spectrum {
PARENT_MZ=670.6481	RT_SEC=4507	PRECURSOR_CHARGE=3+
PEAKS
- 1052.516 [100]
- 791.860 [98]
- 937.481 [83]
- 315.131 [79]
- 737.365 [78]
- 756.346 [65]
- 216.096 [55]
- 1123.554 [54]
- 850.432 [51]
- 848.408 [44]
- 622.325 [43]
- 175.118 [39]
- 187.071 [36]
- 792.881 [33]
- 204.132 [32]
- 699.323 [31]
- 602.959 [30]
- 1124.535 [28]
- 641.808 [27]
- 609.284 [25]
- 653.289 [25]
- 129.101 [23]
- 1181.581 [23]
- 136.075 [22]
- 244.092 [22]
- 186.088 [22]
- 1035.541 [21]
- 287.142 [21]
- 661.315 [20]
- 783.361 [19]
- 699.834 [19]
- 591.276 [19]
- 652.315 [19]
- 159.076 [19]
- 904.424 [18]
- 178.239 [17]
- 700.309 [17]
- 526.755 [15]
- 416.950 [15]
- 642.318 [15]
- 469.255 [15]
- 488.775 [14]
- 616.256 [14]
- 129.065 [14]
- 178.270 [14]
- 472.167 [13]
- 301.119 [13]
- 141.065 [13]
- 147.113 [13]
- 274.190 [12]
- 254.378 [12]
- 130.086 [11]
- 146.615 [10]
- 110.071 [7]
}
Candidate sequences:
1. ADQLANDTEN[+0.9840]SLKEFEGK	65%
2. ADQLANDTEN[+0.9840]SIKEFEGK	30%
Measured neutral mass: 2008.922 Da
Peak labels, assuming the first:
- y1, 147.113
- y2, 204.132
- y5, 609.284
- y8, 937.481
- y8^2+, 469.255
- y9, 1052.516
- y10, 1181.581
- y10^2+, 591.276
- y11^2+, 641.808
- y12^2+, 699.323
- y13^2+, 756.346
- y14^2+, 791.860
- y15^2+, 848.408
- b2, 187.071
- b3, 315.131
- y1-H2O, 129.101
- y1-NH3, 130.086
- y14-NH3^2+, 783.361
- a2, 159.076
- internal-AN, 186.088
- internal-DQ-CO, 216.096
- internal-DQ, 244.092

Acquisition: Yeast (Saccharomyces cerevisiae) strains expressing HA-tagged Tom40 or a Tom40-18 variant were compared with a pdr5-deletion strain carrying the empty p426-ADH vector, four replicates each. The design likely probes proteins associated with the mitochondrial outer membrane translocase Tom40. Conditions of this sample: organism: Saccharomyces cerevisiae. Digested with trypsin. Precursor fragmentation: HCD.